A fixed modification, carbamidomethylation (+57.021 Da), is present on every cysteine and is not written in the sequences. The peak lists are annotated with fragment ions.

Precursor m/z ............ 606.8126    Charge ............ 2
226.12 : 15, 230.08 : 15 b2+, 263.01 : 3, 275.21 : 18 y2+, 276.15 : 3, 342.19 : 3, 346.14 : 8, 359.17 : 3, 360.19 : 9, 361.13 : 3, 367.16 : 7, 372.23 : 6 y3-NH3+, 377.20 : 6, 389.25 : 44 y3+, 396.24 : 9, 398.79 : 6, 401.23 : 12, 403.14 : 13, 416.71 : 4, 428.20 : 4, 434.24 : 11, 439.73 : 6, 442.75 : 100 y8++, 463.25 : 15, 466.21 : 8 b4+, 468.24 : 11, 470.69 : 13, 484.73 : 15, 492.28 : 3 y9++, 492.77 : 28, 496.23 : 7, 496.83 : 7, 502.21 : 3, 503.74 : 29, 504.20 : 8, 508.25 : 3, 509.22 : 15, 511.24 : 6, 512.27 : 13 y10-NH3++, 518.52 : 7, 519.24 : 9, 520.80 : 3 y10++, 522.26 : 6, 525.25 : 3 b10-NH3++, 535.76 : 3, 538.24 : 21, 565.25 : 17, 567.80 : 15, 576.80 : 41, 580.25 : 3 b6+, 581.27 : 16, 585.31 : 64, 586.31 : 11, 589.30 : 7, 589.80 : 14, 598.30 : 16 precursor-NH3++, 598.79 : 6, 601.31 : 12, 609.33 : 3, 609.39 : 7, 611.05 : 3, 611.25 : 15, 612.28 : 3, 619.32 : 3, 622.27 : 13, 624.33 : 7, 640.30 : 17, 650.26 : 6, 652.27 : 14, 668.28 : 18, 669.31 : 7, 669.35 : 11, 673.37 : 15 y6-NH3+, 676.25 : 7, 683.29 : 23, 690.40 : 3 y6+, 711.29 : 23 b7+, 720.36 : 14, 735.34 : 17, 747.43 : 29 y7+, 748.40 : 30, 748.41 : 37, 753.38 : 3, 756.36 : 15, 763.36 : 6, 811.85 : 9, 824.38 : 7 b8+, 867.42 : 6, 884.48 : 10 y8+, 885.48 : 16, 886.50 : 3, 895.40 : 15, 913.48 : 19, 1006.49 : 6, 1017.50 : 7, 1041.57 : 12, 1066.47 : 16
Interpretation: [Carbamyl]-EGVHGGMINKK [0.85]
Mods: carbamylation on the N-terminus | Molecular formula: C50H85N17O16S | Precursor error: +2.1 ppm | Bonds covered: 9 of 10 | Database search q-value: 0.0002

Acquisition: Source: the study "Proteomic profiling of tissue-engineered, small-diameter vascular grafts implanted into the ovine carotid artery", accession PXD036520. The biological material was derived from Ovis aries. Proteomic profiling of biodegradable small-diameter tissue-engineered vascular grafts explanted from the sheep carotid artery after long-term implantation, to find molecular signatures of graft remodelling or failure. Grafts are compared with intact contralateral carotid arteries from the same animals. Digestion of the proteins employed trypsin. Run on timsTOF Pro.